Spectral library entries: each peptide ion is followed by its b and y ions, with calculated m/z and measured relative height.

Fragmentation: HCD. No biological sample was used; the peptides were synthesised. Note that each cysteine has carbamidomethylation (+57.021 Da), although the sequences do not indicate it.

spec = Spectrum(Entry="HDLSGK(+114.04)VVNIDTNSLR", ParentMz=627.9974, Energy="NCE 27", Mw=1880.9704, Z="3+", masses=[127.050,175.119,253.093,288.203,366.177,375.235,376.688,409.722,426.222,453.209,466.743,475.756,489.278,516.278,532.778,589.320,590.326,697.357,705.353,752.369,754.379,758.908,815.450,818.437,851.437,854.437,932.480,950.505,1031.548,1130.616], heights=[0.01,0.07,0.28,0.02,0.09,0.05,0.10,0.01,0.24,0.07,0.02,0.12,0.08,0.03,0.07,0.07,0.72,0.03,1.00,0.23,0.07,0.02,0.03,0.46,0.24,0.02,0.78,0.08,0.29,0.06], assignment=["b2 2+","y1","b2","y2","b3","y3","b6 2+","y7 2+","b7 2+","b4","y8 2+","b8 2+","y4","y9 2+","b9 2+","b10 2+","y5","b12 2+","y6","b6","b13 2+","y13 2+","y14 2+","y7","b7","b15 2+","y8","b8","y9","y10"])

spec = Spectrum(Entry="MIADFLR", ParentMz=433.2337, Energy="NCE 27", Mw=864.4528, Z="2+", masses=[175.119,245.132,435.271,550.298,621.336,734.420], heights=[0.04,0.13,0.15,0.10,1.00,0.19], assignment=["y1","b2","y3","y4","y5","y6"])

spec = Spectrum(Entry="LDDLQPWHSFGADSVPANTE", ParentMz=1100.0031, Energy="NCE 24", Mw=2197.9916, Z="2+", masses=[249.108,363.151,531.241,585.288,630.309,834.886,883.413,918.931,960.427,975.953,1005.479,1026.477,1092.511,1239.579,1367.638,1482.665,1569.697,1614.718,1668.765,1836.855], heights=[0.01,0.03,1.00,0.06,0.02,0.02,0.01,0.02,0.01,0.05,0.03,0.08,0.02,0.03,0.02,0.02,0.02,0.04,0.32,0.01], assignment=["y2","y3","y5","b5","y6","b15 2+","b16 2+","b17 2+","y10","b18 2+","b8","b19 2+","b9","b10","b12","b13","b14","y15","b15","b17"])

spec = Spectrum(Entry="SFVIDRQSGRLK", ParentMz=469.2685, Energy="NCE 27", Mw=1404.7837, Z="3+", masses=[235.108,334.176,422.759,480.273,536.815,586.349,659.883], heights=[0.13,0.02,0.04,0.08,0.44,1.00,0.05], assignment=["b2","b3","y7 2+","y8 2+","y9 2+","y10 2+","y11 2+"])

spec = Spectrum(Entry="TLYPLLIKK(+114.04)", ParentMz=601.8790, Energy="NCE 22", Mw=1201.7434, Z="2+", masses=[215.139,261.156,378.202,389.251,413.281,475.255,494.813,502.335,588.339,615.419,701.423,728.503,814.507,825.556,988.619], heights=[0.34,0.02,0.33,0.05,0.27,0.01,0.71,0.05,0.01,0.04,0.03,0.04,0.03,1.00,0.24], assignment=["b2","y1","b3","y2","y6 2+","b4","y7 2+","y3","b5","y4","b6","y5","b7","y6","y7"])